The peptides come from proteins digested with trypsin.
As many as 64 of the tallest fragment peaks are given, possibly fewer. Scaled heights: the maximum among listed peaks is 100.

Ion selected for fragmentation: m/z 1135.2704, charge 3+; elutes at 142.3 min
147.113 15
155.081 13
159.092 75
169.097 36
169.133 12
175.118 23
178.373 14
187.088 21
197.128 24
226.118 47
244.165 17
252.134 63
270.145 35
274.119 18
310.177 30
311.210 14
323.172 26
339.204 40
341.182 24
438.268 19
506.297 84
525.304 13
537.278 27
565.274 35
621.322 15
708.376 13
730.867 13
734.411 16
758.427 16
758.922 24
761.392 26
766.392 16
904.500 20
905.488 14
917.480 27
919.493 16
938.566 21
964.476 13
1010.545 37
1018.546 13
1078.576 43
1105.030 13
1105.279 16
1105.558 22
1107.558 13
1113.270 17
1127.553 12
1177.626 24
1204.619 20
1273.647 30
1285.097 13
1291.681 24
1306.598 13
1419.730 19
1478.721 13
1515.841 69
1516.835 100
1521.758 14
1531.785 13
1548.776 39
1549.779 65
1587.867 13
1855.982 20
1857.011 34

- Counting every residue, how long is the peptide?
  34 residues in total.

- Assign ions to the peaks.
  147.113 y1; 310.177 y2; 506.297 y4; 621.322 y5; 734.411 y6; 904.500 y8; 1078.576 y10; 1177.626 y11; 1515.841 y15; 758.427 y15++; 1855.982 y19; 565.274 b5; 761.392 b7; 917.480 b9; 1018.546 b10; 1105.558 b11; 1204.619 b12; 1291.681 b13; 1548.776 b15; 919.493 y19-H2O++; 1273.647 b13-H2O; 730.867 b14-NH3++; 1531.785 b15-NH3; 766.392 b15-NH3++; 537.278 a5; 155.081 int. PG; 169.097 int. AP; 169.133 int. PV-CO; 197.128 int. PV; 226.118 int. APG; 252.134 int. PAT-H2O; 270.145 int. PAT; 274.119 int. SW; 339.204 int. PGAL; 341.182 int. APAT; 438.268 int. PGALV; 525.304 int. PGALVS; 159.092 immonium W; 758.922 y15++ M+1; 1516.835 y15 M+1; 1549.779 b15 M+1

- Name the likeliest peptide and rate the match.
  IDQAHPVGVTSVSWAPATAPGALVSSGLLDPVYK, 0.99

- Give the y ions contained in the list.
  y1, y2, y4, y5, y6, y8, y10, y11, y15 and y19.

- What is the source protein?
  Protein transport protein SEC13 homolog B (SEC13B, O64740), residues 145 to 178.

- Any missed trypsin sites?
  No, none.